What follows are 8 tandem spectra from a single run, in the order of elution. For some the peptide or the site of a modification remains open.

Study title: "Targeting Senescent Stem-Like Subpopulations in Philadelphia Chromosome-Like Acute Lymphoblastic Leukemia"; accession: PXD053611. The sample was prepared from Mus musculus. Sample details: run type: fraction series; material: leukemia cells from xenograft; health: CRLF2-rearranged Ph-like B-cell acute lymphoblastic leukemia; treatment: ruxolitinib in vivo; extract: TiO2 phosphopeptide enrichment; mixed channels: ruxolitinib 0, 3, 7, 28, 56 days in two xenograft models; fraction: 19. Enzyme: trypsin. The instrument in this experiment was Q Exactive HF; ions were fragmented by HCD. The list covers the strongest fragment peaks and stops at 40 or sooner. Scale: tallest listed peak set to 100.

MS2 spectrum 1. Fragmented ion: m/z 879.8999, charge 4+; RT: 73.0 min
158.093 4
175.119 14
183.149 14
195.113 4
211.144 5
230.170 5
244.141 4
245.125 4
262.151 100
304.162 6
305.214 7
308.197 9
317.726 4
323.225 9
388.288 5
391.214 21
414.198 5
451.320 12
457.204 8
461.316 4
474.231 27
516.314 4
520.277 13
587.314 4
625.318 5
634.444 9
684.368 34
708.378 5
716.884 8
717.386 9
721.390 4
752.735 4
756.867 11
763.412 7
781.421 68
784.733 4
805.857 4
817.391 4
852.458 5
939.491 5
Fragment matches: no ion series assigned
Peptide: not identified
Observed mass: 3515.570 Da

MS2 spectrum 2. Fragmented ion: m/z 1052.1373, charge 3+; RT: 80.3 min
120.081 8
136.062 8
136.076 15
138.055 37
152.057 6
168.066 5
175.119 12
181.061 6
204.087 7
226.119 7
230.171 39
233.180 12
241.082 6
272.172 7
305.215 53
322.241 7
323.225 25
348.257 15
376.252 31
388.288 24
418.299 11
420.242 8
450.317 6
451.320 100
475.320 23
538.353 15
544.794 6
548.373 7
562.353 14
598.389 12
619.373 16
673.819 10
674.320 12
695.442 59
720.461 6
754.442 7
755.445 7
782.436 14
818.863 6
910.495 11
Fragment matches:
mz,ion
451.320,y1+ +K(tmtpro)
598.389,y2+ +F
695.442,y3+ +P
376.252,b1+ +(tmtpro)-A
475.320,b2+ +V
562.353,b3+ +S
619.373,b4+ +G
782.436,b5+ +Y
910.495,b6+ +Q
673.819,b10-H3PO4++
348.257,a1+
754.442,a5+
120.081,imm. F
136.076,imm. Y
305.215,whole tag
674.320,b10-H3PO4++ M+1
755.445,a5+ M+1
Peptide: (tmtpro)-AVSGYQS(ph)HDDSSDNSEC(cam)SFPFK(tmtpro) isolated at M+2
Assignment confidence: 0.80
Alternative assignments: other - 0.20
Observed mass: 3153.390 Da (M+2 peak)

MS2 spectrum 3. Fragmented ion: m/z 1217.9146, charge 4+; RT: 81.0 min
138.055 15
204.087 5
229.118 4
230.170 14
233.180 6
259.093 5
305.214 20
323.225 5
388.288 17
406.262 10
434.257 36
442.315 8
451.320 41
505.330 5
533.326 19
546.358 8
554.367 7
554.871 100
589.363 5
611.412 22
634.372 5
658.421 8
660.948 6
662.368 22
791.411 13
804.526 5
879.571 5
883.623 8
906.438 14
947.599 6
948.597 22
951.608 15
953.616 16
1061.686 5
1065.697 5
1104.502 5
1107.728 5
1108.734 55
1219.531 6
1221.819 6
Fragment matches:
mz,ion
451.320,y1+ +K(tmtpro)
883.623,y2+ +K(tmtpro)
442.315,y2++
1108.734,y4+ +PQ
554.871,y4++
634.372,b3+ +(tmtpro)-LTD
546.358,y4-NH3++
658.421,internal-PQK(tmtpro)
305.214,whole tag
Peptide: (tmtpro)-LTDPGLS(ph)SLSALSSQVAN(deam)LPNTVQHMLLSDALTPQK(tmtpro)K(tmtpro)
Assignment confidence: 0.15
Alternative assignments: (tmtpro)-LTDPGLS(ph)SLSALSSQVANLPN(deam)TVQHMLLSDALTPQK(tmtpro)K(tmtpro) - 0.15; (tmtpro)-LTDPGLSSLSALSSQVANLPNTVQHMLLSDALT(ph)PQK(tmtpro)K(tmtpro) isolated at M+1 - 0.05; other - 0.65
Observed mass: 4867.629 Da

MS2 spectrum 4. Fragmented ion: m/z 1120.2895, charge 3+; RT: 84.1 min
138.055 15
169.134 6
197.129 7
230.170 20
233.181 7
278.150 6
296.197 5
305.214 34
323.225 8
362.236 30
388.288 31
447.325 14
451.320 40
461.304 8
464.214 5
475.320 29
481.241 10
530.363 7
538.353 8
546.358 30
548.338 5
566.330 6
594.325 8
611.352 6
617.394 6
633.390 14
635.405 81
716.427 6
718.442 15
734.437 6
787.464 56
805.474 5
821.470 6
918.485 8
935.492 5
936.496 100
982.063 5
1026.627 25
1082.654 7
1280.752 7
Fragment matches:
mz,ion
451.320,y1+ +K(tmtpro)
538.353,y2+ +S
635.405,y3+ +P
362.236,b1+ +(tmtpro)-G
475.320,b2+ +I
546.358,b3+ +A
633.390,b4+ +S
734.437,b5+ +T
821.470,b6+ +S
936.496,b7+ +D
617.394,y3-H2O+
718.442,y4-H3PO4+
805.474,y5-H3PO4+
716.427,b5-H2O+
918.485,b7-H2O+
447.325,a2+
169.134,internal-PV-CO
197.129,internal-PV
296.197,internal-PVV
481.241,internal-PPTAN
530.363,internal-K(tmtpro)P
594.325,internal-PPTANI
305.214,whole tag
Peptide: (tmtpro)-GIASTSDPPTANIK(tmtpro)PTPVVST(ph)PSK(tmtpro) isolated at M+1
Assignment confidence: 0.95
Alternative assignments: none
From protein: Nucleoprotein TPR (Tpr, F6ZDS4) | Observed mass: 3357.847 Da (M+1 peak)

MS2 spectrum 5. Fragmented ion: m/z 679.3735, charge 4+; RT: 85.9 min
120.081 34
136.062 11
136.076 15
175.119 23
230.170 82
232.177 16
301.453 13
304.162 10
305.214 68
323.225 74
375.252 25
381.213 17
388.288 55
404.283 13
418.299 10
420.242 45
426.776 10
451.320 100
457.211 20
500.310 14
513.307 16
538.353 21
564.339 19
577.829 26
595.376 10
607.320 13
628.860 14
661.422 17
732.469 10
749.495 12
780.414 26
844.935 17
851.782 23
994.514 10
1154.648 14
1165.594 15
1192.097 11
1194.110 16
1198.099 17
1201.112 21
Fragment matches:
mz,ion
451.320,y1+ +K(tmtpro)
749.495,y4+ +AAR
375.252,y4++
513.307,y6++ +FE
1154.648,y7+ +E
577.829,y7++
420.242,b1+ +(tmtpro)-D
426.776,b2++ +K(tmtpro)
500.310,b3++ +F
564.339,b4++ +Q
628.860,b5++ +E
780.414,b8++ +TSD
844.935,b9++ +E
732.469,y4-NH3+
120.081,imm. F
305.214,whole tag
Peptide: (tmtpro)-DK(tmtpro)FQETSDEFEAARK(tmtpro) isolated at M+1
Assignment confidence: 0.99
Alternative assignments: none
From protein: Structural maintenance of chromosomes protein 1A (Smc1a, Q9CU62) | Observed mass: 2713.465 Da (M+1 peak)

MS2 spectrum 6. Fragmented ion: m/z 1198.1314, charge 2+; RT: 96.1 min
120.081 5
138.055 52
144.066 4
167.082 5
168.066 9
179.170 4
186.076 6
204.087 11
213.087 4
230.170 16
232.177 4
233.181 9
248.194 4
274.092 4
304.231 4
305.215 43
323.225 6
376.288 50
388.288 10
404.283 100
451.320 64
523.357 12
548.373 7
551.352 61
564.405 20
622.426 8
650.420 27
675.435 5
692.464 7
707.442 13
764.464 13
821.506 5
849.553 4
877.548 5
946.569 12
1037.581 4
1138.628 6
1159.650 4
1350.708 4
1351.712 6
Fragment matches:
mz,ion
451.320,y1+ +K(tmtpro)
564.405,y2+ +I
692.464,y3+ +Q
821.506,y4+ +E
1037.581,y6+ +SE
1138.628,y7+ +T
1350.708,y9+ +PD
404.283,b1+ +(tmtpro)-V
551.352,b2+ +F
650.420,b3+ +V
707.442,b4+ +G
764.464,b5+ +G
877.548,b6+ +L
675.435,y3-NH3+
946.569,b7-H3PO4+
376.288,a1+
523.357,a2+
622.426,a3+
849.553,a6+
213.087,internal-PD
120.081,imm. F
305.215,whole tag
1351.712,y9+ M+1
Peptide: (tmtpro)-VFVGGLS(ph)PDTSEEQIK(tmtpro) isolated at M+1
Assignment confidence: 0.99
Alternative assignments: none
From protein: Heterogeneous nuclear ribonucleoprotein D-like (Hnrnpdl, Q9Z130) | Observed mass: 2394.248 Da (M+1 peak)

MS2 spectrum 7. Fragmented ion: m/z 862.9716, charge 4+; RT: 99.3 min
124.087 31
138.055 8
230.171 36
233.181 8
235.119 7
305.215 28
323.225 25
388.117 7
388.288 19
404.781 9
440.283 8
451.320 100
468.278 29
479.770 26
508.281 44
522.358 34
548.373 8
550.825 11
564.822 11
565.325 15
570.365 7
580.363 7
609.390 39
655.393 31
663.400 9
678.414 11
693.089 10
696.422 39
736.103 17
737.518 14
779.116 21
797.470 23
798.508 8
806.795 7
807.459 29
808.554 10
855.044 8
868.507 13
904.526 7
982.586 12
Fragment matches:
mz,ion
451.320,y1+ +K(tmtpro)
522.358,y2+ +A
609.390,y3+ +S
696.422,y4+ +S
797.470,y5+ +T
868.507,y6+ +A
737.518,b1+ +(tmtpro)-K(tmtpro)
808.554,b2+ +A
404.781,b2++
798.508,b6++
855.044,b7++ +L
570.365,b7+++
678.414,y4-H2O+
982.586,b10-H3PO4++
305.215,whole tag
Peptide: (tmtpro)-K(tmtpro)APK(tmtpro)EELAS(ph)DLEEM(ox)ATSSAK(tmtpro) isolated at M+1
Assignment confidence: 0.99
Alternative assignments: none
From protein: Nucleolar protein 56 (Nop56, Q9D6Z1) | Observed mass: 3447.857 Da (M+1 peak)

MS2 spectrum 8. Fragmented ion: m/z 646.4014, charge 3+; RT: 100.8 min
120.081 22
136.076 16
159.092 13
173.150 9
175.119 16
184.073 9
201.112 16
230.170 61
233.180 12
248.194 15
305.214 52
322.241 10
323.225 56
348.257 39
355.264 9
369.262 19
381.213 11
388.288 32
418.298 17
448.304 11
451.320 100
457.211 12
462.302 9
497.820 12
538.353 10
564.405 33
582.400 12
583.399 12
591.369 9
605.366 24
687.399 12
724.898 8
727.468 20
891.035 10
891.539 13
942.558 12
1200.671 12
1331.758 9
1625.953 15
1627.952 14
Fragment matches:
mz,ion
451.320,y1+ +K(tmtpro)
564.405,y2+ +L
727.468,y3+ +Y
942.558,y5+ +SQ
369.262,b1++ +(tmtpro)-K(tmtpro)
462.302,b2++ +W
497.820,b3++ +A
605.366,b5++ +SQ
136.076,imm. Y
159.092,imm. W
305.214,whole tag
Peptide: (tmtpro)-K(tmtpro)WASQYLK(tmtpro) isolated at M+1
Assignment confidence: 0.99
Alternative assignments: none
From protein: Endoplasmic reticulum resident protein 29 (Erp29, P57759) | Observed mass: 1936.182 Da (M+1 peak)